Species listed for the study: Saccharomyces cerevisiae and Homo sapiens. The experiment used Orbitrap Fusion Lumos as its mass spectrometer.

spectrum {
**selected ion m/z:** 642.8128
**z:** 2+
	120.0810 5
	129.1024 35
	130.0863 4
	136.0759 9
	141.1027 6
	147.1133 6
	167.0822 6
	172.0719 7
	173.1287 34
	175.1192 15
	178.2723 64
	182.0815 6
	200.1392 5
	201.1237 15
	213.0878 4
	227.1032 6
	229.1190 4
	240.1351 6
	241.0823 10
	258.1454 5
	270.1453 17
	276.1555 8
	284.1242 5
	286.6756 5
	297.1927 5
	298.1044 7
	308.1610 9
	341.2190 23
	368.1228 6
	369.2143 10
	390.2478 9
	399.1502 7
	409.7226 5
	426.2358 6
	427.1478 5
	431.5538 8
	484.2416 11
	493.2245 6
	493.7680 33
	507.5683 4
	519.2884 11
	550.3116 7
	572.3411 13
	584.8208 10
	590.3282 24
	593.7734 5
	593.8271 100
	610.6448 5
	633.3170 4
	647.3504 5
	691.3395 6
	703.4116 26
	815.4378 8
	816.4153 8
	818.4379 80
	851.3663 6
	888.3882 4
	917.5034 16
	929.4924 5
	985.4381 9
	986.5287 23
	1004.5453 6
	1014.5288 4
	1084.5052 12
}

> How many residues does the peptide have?
The peptide has 11 residues.

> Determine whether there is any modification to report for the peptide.
Yes, specifically phosphorylation on S3.

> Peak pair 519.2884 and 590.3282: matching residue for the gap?
The step is 71.0398; alanine (A) has residue mass 71.0371 and matches it.

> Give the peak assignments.
175.1192 (y1) | 390.2478 (y3) | 519.2884 (y4) | 590.3282 (y5) | 703.4116 (y6) | 818.4379 (y7) | 409.7226 (y7++) | 917.5034 (y8) | 1084.5052 (y9) | 201.1237 (b2) | 368.1228 (b3) | 986.5287 (y9-H3PO4) | 493.7680 (y9-H3PO4++) | 550.3116 (y10-H3PO4++) | 270.1453 (b3-H3PO4) | 369.2143 (b4-H3PO4) | 484.2416 (b5-H3PO4) | 173.1287 (a2) | 593.8271 (parent-H3PO4++) | 229.1190 (int. DL)

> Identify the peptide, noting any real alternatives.
1. SIS[Phospho]VDLAESKR - firm

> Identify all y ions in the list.
y1, y3, y4, y5, y6, y7, y8 and y9.